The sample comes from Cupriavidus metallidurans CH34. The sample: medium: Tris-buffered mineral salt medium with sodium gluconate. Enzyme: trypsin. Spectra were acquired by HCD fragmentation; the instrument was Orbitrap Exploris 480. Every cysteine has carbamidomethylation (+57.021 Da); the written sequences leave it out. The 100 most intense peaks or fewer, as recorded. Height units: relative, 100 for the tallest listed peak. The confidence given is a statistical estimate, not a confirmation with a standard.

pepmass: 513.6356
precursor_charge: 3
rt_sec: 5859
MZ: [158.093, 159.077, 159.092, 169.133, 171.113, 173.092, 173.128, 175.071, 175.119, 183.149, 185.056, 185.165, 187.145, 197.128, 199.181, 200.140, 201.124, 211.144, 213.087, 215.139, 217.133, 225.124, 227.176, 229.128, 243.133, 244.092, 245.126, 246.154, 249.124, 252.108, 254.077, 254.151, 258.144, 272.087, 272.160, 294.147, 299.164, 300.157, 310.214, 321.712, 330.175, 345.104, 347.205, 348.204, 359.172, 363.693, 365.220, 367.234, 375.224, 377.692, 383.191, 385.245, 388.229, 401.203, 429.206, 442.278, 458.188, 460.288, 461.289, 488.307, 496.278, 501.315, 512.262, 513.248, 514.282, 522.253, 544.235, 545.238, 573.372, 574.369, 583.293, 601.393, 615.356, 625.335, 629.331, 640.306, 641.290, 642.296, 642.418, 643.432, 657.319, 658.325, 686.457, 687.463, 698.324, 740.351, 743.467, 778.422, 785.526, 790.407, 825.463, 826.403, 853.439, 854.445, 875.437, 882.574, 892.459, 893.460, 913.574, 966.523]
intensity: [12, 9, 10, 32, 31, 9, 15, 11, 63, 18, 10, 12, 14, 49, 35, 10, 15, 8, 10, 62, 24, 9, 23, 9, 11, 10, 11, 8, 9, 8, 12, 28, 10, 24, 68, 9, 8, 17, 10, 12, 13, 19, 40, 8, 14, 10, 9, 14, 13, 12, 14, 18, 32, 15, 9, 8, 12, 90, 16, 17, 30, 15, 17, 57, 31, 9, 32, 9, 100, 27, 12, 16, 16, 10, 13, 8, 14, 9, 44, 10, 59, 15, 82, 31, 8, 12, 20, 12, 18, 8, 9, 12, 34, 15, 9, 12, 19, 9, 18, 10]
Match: AKNDDIPVILLTAR (99%)
Mods: none
Theoretical neutral mass: 1537.8828 Da
Bond coverage: 11 of 13
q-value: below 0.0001
Source protein: DNA-binding response regulator in two-component regulatory system with EnvZ (ompR, Q1LR25)
Location: 74-87
Measured neutral mass: 1537.885 Da
Stretches of unproven order: A1-K2, N3-D4
Matched peaks: 158.093 is y_1-NH3 | 175.119 is y_1 | 200.140 is b_2 | 229.128 is y_2-NH3 | 246.154 is y_2 | 310.214 is int IPV | 330.175 is y_3-NH3 | 345.104 is int NDD | 347.205 is y_3 | 348.204 is y_3 isotope | 377.692 is b_7^2+ | 429.206 is b_4 | 442.278 is y_4-H2O | 458.188 is int NDDI | 460.288 is y_4 | 461.289 is y_4 isotope | 544.235 is b_5 | 545.238 is b_5 isotope | 573.372 is y_5 | 657.319 is b_6 | 658.325 is b_6 isotope | 686.457 is y_6 | 687.463 is y_6 isotope | 785.526 is y_7 | 853.439 is b_8 | 854.445 is b_8 isotope | 882.574 is y_8 | 966.523 is b_9
Looks chimeric with: DSSIPFNYNLGGVR, charge 3, m/z 513.59; its peaks: 388.229 is y_4 | 501.315 is y_5 | 615.356 is y_6 | 778.422 is y_7 | 892.459 is y_8